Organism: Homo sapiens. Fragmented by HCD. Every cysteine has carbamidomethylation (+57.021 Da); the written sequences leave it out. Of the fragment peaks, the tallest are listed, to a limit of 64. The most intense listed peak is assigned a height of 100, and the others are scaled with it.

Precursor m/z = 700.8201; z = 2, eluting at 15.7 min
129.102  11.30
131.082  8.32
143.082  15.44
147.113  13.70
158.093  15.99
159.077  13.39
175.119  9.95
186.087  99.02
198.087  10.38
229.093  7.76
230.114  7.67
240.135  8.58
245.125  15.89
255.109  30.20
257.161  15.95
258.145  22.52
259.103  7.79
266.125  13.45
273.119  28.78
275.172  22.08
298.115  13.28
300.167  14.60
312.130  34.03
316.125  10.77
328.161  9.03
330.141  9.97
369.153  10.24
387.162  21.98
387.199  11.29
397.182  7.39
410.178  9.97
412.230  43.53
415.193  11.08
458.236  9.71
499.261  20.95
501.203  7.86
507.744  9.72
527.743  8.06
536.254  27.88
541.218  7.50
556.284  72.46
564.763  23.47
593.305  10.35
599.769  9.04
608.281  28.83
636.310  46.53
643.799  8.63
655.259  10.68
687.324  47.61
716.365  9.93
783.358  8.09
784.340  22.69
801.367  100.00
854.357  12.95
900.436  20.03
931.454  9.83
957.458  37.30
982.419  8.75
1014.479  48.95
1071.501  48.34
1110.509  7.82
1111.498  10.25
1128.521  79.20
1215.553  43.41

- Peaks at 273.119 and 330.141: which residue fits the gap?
  The spacing of 57.022 matches glycine (G), whose residue mass is 57.021.

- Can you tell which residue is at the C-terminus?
  It is lysine (K).

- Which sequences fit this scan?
  (+43.01)-AASGGGGVNMGSHQK
Conf.: 99%

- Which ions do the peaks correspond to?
  147.113 is y1, 275.172 is y2, 412.230 is y3, 499.261 is y4, 556.284 is y5, 687.324 is y6, 801.367 is y7, 900.436 is y8, 957.458 is y9, 1014.479 is y10, 507.744 is y10^2+, 1071.501 is y11, 536.254 is y11^2+, 1128.521 is y12, 564.763 is y12^2+, 1215.553 is y13, 608.281 is y13^2+, 643.799 is y14^2+, 186.087 is b2, 273.119 is b3, 330.141 is b4, 387.162 is b5, 501.203 is b7, 129.102 is y1-H2O, 257.161 is y2-H2O, 258.145 is y2-NH3, 783.358 is y7-H2O, 784.340 is y7-NH3, 527.743 is y11-NH3^2+, 1110.509 is y12-H2O, 1111.498 is y12-NH3, 599.769 is y13-NH3^2+, 255.109 is b3-H2O, 312.130 is b4-H2O, 369.153 is b5-H2O, 158.093 is a2, 245.125 is a3, 131.082 is int. AS-CO, 159.077 is int. AS, 229.093 is int. GGGG, 259.103 is int. SGGG, 266.125 is int. HQ, 328.161 is int. GGVN, 410.178 is int. GSHQ

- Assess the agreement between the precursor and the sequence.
  The deviation from the calculated m/z of 700.8204 is -0.4 ppm.

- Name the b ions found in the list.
  b2, b3, b4, b5 and b7.

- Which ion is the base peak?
  m/z 801.367 represents y7, namely the last 7 residues (NMGSHQK), charge 1+.

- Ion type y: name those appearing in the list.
  y1, y2, y3, y4, y5, y6, y7, y8, y9, y10, y11, y12, y13 and y14.